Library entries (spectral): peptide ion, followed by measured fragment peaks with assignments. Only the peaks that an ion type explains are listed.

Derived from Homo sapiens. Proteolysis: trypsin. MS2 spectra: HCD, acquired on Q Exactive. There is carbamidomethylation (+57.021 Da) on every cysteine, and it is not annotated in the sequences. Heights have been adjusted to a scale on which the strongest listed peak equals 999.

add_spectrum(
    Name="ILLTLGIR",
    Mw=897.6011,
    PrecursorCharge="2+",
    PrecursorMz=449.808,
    peak_list=[
    (74.061, 33, "imm. T"),
    (86.097, 999, "imm. L/I"),
    (112.087, 12, "imm. R-NH3"),
    (143.118, 51, "internal LG-CO"),
    (158.092, 14, "y1-NH3"),
    (171.113, 13, "internal LG"),
    (175.119, 113, "y1"),
    (187.144, 46, "internal LT-CO"),
    (197.128, 16, "internal LT-H2O"),
    (199.180, 204, "a2"),
    (215.139, 37, "internal LT"),
    (227.175, 93, "b2"),
    (272.160, 11, "internal TLG"),
    (288.201, 14, "y2"),
    (345.224, 34, "y3"),
    (458.308, 38, "y4"),
    (559.354, 73, "y5"),
    (672.441, 164, "y6"),
    (785.516, 44, "y7")
]
)
Match confidence: 99%